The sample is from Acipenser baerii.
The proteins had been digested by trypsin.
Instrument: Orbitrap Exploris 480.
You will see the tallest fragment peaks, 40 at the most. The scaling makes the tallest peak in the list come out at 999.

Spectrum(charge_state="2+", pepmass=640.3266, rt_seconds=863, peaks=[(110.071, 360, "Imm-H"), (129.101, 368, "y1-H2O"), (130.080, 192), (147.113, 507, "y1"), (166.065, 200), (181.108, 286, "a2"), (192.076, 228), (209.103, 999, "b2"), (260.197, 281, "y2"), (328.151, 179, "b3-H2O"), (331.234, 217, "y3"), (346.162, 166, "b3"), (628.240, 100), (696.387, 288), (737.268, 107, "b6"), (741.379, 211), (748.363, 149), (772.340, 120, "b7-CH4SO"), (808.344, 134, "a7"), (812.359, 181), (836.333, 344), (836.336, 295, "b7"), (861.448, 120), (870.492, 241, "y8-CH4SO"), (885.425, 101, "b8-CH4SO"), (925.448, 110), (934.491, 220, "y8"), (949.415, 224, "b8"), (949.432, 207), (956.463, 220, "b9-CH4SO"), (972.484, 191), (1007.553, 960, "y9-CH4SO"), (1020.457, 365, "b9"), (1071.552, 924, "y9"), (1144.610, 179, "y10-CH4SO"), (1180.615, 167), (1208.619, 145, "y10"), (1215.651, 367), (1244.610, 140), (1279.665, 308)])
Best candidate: AHHEDM[+15.9949]VLALK
Certainty: 99%
Elemental formula: C55H90N16O17S
Monoisotopic mass: 1278.6391 Da
Intensity explained: 68%
Measured neutral mass: 1278.639 Da